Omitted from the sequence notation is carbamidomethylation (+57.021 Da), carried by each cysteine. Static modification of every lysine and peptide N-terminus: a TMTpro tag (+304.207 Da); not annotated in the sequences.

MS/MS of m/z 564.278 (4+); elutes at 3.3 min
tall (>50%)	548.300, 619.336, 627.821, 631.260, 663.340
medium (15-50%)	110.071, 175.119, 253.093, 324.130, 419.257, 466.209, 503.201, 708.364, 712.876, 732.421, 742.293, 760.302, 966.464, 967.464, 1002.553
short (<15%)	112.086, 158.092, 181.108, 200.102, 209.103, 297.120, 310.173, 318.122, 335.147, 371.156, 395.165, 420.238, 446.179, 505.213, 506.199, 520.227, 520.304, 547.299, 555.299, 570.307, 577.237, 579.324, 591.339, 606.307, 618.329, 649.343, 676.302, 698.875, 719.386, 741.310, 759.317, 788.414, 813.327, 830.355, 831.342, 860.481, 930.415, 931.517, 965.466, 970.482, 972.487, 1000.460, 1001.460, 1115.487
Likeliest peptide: NEAIQAAHDAVAQE[Dehydrated]GQCR (90%)
Elemental formula: C86[13C]7H149N29[15N]2O32S; Calculated monoisotopic mass: 2253.0881 Da; Backbone bonds with an ion: 16 of 17; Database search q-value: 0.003; Protein match: Ubiquitin carboxyl-terminal hydrolase isozyme L1 (UCHL1, P09936); Location: 136-153; Organism: Homo sapiens; Measured neutral mass: 2253.083 Da; Stretches of unproven order: G15-Q16
Matched peaks:
H immonium 110.071
R-17 immonium 112.086
y1-17 158.092
y1 175.119
internal AH-28 181.108
internal QA 200.102
internal AH 209.103
internal HD 253.093
internal QE[Dehydrated]G 297.120
y2-17 318.122
internal AHD 324.130
y2 335.147
y6-18^2+ 371.156
internal AAHD 395.165
b1 419.257
y3-17 446.179
y4-17 503.201
y4 520.227
a2 520.304
b2 548.300
b8^2+ 570.307
a3 591.339
b3 619.336
b9^2+ 627.821
y5 631.260
b10^2+ 663.340
b11^2+ 712.876
b4 732.421
y6-18 741.310
y6-17 742.293
y6 759.317
y7-17 813.327
y7 830.355
b5 860.481
b6 931.517
y9 1000.460
b7 1002.553
y10 1115.487

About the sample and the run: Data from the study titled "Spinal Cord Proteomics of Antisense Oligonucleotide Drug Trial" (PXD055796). Material from Homo sapiens was analysed. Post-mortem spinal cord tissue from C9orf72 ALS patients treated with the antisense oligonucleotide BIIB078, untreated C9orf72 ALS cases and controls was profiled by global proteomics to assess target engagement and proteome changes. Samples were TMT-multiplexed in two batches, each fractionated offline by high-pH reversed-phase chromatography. Conditions of this sample: run type: fraction series; material: spinal cord tissue; extract: high-pH reversed-phase peptide fraction; fraction: 49. Cleavage enzyme: trypsin. MS instrument: Orbitrap Astral | fragmentation: HCD.